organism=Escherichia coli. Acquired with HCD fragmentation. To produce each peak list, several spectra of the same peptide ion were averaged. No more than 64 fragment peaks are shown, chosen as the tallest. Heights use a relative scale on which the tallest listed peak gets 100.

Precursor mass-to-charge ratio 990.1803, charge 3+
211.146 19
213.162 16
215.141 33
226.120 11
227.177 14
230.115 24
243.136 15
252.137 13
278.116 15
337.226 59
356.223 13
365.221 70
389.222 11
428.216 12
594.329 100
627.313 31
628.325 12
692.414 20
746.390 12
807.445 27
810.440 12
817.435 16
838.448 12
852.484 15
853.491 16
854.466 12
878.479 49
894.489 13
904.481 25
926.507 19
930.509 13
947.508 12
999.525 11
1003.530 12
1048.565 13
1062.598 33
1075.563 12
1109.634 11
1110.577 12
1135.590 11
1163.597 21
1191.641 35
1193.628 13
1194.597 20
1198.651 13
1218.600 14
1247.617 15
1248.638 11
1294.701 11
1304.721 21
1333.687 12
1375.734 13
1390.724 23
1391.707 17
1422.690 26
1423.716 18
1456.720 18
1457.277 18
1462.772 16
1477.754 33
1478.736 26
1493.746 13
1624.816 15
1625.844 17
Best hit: QSLKQLTEQSFDTSALEALADYIIQR
Posterior probability: 90%
Could also be: -
Modified residues: none; Elemental formula: C130H210N34O45; Calculated monoisotopic mass: 2967.5189 Da; Explained intensity: 20%; Residues whose order the peaks leave open: S2-T13, S14-A15, A18-L19, Y22-I24, Q25-R26
Fragment annotation:
  692.414 y(5)+
  807.445 y(6)+
  878.479 y(7)+
  904.481 y(16)-H2O++
  947.508 y(25)+++
  1062.598 y(9)+
  1191.641 y(10)+
  1247.617 y(22)-H2O++
  1304.721 y(11)+
  1333.687 b(24)++
  1462.772 y(13)+